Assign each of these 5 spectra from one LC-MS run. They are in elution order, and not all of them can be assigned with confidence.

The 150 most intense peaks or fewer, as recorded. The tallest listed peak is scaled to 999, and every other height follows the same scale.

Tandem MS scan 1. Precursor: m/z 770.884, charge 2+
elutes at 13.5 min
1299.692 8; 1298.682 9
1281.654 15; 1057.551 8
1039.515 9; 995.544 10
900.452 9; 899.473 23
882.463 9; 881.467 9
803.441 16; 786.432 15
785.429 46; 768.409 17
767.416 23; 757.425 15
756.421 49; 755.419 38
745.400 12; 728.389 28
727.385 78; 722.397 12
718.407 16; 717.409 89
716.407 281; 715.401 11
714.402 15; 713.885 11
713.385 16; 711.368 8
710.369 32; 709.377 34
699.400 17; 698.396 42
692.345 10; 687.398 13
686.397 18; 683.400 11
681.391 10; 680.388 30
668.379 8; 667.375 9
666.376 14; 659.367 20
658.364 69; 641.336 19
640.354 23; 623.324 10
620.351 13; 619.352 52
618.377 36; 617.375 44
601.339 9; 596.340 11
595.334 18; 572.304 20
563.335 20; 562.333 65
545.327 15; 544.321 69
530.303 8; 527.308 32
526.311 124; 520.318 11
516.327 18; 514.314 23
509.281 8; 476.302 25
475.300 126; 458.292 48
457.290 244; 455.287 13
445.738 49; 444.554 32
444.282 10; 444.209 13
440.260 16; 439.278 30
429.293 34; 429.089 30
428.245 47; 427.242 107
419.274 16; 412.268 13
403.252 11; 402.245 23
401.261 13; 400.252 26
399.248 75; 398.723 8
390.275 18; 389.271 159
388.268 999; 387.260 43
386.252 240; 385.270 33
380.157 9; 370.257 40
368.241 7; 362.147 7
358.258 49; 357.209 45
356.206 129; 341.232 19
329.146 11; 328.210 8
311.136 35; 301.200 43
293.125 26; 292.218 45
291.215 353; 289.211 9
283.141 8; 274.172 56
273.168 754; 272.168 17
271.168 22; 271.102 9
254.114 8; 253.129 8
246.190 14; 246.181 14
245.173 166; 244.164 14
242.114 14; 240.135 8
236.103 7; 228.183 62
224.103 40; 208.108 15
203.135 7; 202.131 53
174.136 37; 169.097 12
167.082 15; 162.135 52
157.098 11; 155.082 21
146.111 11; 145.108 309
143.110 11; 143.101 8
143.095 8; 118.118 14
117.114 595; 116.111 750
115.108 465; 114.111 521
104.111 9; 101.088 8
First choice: (itraq4)-QIASNS(ph)PGSSPK(itraq4) (99%)
Peaks accounted for:
* 114.111 = reporter ion
* 115.108 = reporter ion
* 116.111 = reporter ion
* 117.114 = reporter ion
* 118.118 = reporter ion isotope
* 145.108 = intact tag
* 146.111 = intact tag isotope
* 155.082 = internal-PG
* 224.103 = internal-PGS-H2O
* 242.114 = internal-PGS
* 245.173 = a1
* 273.168 = b1
* 274.172 = b1 isotope
* 291.215 = y1
* 292.218 = y1 isotope
* 329.146 = internal-PGSS
* 358.258 = a2
* 368.241 = b2-H2O
* 370.257 = y2-H2O
* 386.252 = b2
* 388.268 = y2
* 389.271 = y2 isotope
* 390.275 = y2 2nd isotope
* 429.293 = a3
* 439.278 = b3-H2O
* 440.260 = b3-NH3
* 457.290 = b3
* 458.292 = b3 isotope
* 475.300 = y3
* 476.302 = y3 isotope
* 516.327 = a4
* 526.311 = b4-H2O
* 544.321 = b4
* 545.327 = b4 isotope
* 562.333 = y4
* 563.335 = y4 isotope
* 601.339 = y5-H2O
* 619.352 = y5
* 620.351 = y5 isotope
* 640.354 = b5-H2O
* 641.336 = b5-NH3
* 658.364 = b5
* 659.367 = b5 isotope
* 698.396 = y6-H2O
* 699.400 = y6-H2O isotope
* 716.407 = y6
* 717.409 = y6 isotope
* 718.407 = y6 2nd isotope
* 727.385 = b6-H3PO4
* 728.389 = b6-H3PO4 isotope
* 785.429 = y7-H3PO4
* 786.432 = y7-H3PO4 isotope
* 881.467 = b8-H3PO4
* 882.463 = b8-H3PO4 isotope
* 899.473 = y8-H3PO4
* 1057.551 = y10-H3PO4

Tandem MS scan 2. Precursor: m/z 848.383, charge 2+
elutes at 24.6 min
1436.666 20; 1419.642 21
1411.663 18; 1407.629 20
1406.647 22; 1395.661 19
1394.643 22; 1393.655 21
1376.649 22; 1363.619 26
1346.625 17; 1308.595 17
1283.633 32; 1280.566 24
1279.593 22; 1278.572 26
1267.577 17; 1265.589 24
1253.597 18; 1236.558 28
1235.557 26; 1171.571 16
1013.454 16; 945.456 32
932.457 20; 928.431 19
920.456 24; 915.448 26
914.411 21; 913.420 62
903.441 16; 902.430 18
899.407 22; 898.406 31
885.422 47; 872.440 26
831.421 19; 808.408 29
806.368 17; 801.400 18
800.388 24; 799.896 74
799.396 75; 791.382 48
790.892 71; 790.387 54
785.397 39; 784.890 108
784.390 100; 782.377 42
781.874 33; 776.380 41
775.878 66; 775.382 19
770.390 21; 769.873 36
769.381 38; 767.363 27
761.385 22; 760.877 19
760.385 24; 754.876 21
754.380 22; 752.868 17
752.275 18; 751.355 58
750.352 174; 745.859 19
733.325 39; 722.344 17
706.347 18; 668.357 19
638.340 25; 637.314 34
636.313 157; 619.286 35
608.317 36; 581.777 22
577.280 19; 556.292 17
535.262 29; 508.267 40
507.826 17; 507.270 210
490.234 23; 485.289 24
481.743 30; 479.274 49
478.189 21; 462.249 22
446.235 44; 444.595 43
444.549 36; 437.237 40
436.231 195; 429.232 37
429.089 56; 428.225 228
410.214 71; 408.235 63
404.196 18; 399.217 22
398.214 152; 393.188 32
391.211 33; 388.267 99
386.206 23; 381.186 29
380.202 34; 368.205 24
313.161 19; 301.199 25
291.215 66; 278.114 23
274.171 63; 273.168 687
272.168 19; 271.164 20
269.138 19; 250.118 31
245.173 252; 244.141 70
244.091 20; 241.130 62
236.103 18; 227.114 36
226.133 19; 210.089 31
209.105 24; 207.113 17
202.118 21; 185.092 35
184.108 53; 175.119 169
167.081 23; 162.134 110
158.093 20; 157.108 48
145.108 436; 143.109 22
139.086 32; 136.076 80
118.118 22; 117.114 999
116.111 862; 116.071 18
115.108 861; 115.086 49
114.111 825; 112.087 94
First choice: (itraq4)-QYAENYTRPSS(ph)R (50%); alternatively (itraq4)-QYAENYT(ph)RPSSR (40%); alternatively (itraq4)-QYAENYTRPS(ph)SR (5%)
The fragments leave the site open.
Peaks accounted for for the leading candidate:
* 112.087 = imm. R-NH3
* 114.111 = reporter ion
* 115.108 = reporter ion
* 116.111 = reporter ion
* 117.114 = reporter ion
* 118.118 = reporter ion isotope
* 136.076 = imm. Y
* 145.108 = intact tag
* 157.108 = y1-H2O
* 158.093 = y1-NH3
* 167.081 = internal-PS-H2O
* 175.119 = y1
* 185.092 = internal-PS
* 244.091 = internal-EN
* 244.141 = y2-H3PO4
* 245.173 = a1
* 250.118 = internal-NY-CO
* 273.168 = b1
* 274.171 = b1 isotope
* 278.114 = internal-NY
* 408.235 = a2
* 428.225 = y4-H3PO4
* 429.232 = y4-H3PO4 isotope
* 436.231 = b2
* 437.237 = b2 isotope
* 479.274 = a3
* 481.743 = y8-H3PO4^2+
* 507.270 = b3
* 535.262 = internal-NYTR
* 577.280 = b8-NH3^2+
* 608.317 = a4
* 619.286 = b4-NH3
* 636.313 = b4
* 637.314 = b4 isotope
* 733.325 = b5-NH3
* 750.352 = b5
* 751.355 = b5 isotope
* 799.396 = prec-H3PO4^2+
* 799.896 = prec-H3PO4^2+ isotope
* 885.422 = a6
* 913.420 = b6

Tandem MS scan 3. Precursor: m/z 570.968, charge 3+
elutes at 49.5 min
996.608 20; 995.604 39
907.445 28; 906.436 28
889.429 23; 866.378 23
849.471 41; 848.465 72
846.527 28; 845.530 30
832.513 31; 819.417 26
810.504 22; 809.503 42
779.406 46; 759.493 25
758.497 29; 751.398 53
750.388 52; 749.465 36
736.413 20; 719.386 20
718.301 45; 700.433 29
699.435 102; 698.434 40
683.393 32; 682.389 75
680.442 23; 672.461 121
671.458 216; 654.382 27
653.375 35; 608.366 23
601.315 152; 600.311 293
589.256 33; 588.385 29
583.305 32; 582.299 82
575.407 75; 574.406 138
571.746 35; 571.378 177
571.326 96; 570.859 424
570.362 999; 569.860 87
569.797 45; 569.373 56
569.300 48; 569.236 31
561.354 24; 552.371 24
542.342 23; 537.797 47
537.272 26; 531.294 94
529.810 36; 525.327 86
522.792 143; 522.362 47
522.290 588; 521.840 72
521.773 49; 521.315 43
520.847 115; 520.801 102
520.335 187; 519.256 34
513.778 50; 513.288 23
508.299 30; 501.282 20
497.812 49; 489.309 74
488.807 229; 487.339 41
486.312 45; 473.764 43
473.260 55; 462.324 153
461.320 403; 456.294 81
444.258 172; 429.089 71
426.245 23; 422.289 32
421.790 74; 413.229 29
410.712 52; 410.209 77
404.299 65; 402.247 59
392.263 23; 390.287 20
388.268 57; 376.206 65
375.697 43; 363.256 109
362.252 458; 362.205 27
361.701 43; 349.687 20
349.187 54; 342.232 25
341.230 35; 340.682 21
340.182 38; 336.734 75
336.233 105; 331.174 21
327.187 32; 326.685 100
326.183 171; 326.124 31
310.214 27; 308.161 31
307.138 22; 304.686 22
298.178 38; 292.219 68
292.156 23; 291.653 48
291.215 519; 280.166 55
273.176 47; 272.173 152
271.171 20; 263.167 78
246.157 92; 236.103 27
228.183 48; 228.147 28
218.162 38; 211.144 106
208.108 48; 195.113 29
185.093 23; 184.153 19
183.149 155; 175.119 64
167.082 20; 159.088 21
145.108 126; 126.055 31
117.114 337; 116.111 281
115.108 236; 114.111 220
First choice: (itraq4)-TPTSS(ph)PASSPLVAK(itraq4) (98%)
Peaks accounted for:
* 114.111 = reporter ion
* 115.108 = reporter ion
* 116.111 = reporter ion
* 117.114 = reporter ion
* 145.108 = intact tag
* 218.162 = a1
* 246.157 = b1
* 280.166 = internal-SPL-H2O
* 291.215 = y1
* 292.219 = y1 isotope
* 298.178 = internal-SPL
* 310.214 = internal-PLV
* 336.233 = y5^2+
* 336.734 = y5^2+ isotope
* 362.252 = y2
* 363.256 = y2 isotope
* 426.245 = b3-H2O
* 444.258 = b3
* 461.320 = y3
* 462.324 = y3 isotope
* 531.294 = b4
* 574.406 = y4
* 575.407 = y4 isotope
* 582.299 = y10-NH3^2+
* 600.311 = b5-H3PO4
* 601.315 = b5-H3PO4 isotope
* 671.458 = y5
* 672.461 = y5 isotope
* 758.497 = y6
* 759.493 = y6 isotope
* 845.530 = y7
* 846.527 = y7 isotope
* 866.378 = b7
* 995.604 = y9-H2O
* 996.608 = y9-H2O isotope

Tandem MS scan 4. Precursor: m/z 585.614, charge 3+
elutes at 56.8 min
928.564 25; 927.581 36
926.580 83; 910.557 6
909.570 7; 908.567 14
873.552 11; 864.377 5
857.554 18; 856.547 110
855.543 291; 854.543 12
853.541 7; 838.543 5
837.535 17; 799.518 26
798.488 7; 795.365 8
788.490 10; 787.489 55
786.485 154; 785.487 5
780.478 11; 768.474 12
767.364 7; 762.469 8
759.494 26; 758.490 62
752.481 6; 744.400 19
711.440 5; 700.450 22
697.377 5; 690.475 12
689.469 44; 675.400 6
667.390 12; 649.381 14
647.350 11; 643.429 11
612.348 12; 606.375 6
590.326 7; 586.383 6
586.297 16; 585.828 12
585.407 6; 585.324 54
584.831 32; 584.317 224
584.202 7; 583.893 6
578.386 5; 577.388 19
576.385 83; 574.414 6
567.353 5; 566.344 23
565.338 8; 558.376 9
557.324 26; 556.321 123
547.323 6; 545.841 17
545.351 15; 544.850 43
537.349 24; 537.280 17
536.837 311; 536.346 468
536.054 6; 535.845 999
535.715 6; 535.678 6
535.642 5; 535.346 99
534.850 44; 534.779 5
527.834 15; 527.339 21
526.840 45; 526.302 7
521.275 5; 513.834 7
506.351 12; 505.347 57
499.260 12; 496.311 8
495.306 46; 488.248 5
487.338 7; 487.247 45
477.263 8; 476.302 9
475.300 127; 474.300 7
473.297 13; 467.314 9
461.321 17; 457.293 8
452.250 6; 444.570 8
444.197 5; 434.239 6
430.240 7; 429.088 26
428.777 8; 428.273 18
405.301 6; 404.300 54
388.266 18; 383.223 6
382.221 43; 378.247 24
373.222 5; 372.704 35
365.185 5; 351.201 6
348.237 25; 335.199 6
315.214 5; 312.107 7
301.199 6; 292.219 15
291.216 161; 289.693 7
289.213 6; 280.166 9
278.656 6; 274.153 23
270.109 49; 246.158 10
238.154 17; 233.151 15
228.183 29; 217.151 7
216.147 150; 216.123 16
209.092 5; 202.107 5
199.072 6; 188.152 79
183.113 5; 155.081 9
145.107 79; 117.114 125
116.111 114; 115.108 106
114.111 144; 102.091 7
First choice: (itraq4)-LC(cam)S(ph)PLSEPGDPSK(itraq4) (75%); alternatively (itraq4)-LC(cam)SPLS(ph)EPGDPSK(itraq4) (15%)
The fragments leave the site open.
Peaks accounted for for the leading candidate:
* 114.111 = reporter ion
* 115.108 = reporter ion
* 116.111 = reporter ion
* 117.114 = reporter ion
* 238.154 = y3^2+
* 291.216 = y1
* 292.219 = y1 isotope
* 372.704 = y6^2+
* 378.247 = y2
* 457.293 = y3-H2O
* 475.300 = y3
* 476.302 = y3 isotope
* 487.247 = b3-H3PO4
* 488.248 = b3-H3PO4 isotope
* 537.280 = y9^2+
* 590.326 = y4
* 647.350 = y5
* 697.377 = b5-H3PO4
* 744.400 = y6
* 767.364 = a5
* 795.365 = b5
* 864.377 = b6-H2O

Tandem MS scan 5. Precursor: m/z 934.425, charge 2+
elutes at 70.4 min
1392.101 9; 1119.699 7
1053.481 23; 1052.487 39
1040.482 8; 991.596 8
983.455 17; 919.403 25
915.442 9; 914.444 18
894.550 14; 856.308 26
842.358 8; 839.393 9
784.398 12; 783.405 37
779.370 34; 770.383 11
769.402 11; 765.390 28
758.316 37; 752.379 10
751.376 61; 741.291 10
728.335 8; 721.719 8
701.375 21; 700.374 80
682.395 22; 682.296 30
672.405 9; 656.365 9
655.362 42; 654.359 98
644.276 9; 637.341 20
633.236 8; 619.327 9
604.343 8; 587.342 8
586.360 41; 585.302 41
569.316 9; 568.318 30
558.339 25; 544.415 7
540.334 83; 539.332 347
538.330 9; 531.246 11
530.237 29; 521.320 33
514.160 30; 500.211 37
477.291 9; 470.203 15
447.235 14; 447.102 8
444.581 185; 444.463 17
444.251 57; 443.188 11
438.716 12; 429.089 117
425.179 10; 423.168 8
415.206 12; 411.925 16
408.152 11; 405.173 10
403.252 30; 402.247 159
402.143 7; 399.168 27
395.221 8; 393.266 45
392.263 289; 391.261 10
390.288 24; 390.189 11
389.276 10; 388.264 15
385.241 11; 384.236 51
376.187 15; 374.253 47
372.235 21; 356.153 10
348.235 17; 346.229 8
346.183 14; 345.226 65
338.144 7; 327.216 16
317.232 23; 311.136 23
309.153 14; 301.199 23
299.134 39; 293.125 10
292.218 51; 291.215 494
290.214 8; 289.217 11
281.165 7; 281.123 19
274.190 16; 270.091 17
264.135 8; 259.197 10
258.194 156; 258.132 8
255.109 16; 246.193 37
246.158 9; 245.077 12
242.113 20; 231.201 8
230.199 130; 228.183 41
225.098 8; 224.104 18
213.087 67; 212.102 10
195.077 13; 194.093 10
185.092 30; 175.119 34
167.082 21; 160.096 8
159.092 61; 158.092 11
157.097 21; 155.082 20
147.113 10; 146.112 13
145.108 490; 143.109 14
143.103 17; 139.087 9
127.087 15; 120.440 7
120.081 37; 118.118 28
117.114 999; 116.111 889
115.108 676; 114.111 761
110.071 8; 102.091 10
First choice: (itraq4)-LSGPSNSS(ph)MEDFTK(itraq4) (75%); alternatively (itraq4)-LSGPSNS(ph)SMEDFTK(itraq4) (20%)
The fragments leave the site open.
Peaks accounted for for the leading candidate:
* 114.111 = reporter ion
* 115.108 = reporter ion
* 116.111 = reporter ion
* 117.114 = reporter ion
* 118.118 = reporter ion isotope
* 120.081 = imm. F
* 127.087 = internal-GP-CO
* 145.108 = intact tag
* 146.112 = intact tag isotope
* 155.082 = internal-GP
* 157.097 = internal-PS-CO
* 167.082 = internal-PS-H2O
* 185.092 = internal-PS
* 224.104 = internal-SGP-H2O
* 230.199 = a1
* 231.201 = a1 isotope
* 242.113 = internal-SGP
* 245.077 = internal-ED
* 258.194 = b1
* 259.197 = b1 isotope
* 274.190 = y1-NH3
* 281.123 = internal-PSN-H2O
* 291.215 = y1
* 292.218 = y1 isotope
* 299.134 = internal-PSN
* 317.232 = a2
* 327.216 = b2-H2O
* 345.226 = b2
* 346.229 = b2 isotope
* 374.253 = a3
* 384.236 = b3-H2O
* 385.241 = b3-H2O isotope
* 392.263 = y2
* 393.266 = y2 isotope
* 402.247 = b3
* 403.252 = b3 isotope
* 521.320 = y3-H2O
* 539.332 = y3
* 540.334 = y3 isotope
* 568.318 = b5-H2O
* 569.316 = b5-H2O isotope
* 654.359 = y4
* 655.362 = y4 isotope
* 656.365 = y4 2nd isotope
* 700.374 = b6
* 701.375 = b6 isotope
* 765.390 = y5-H2O
* 769.402 = b7-H2O
* 770.383 = b7-NH3
* 783.405 = y5
* 914.444 = y6
* 915.442 = y6 isotope
* 983.455 = y7-H3PO4

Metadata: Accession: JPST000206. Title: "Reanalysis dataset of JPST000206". Source organism: Homo sapiens. The enzyme used for digestion was trypsin. Run on LTQ Orbitrap Velos.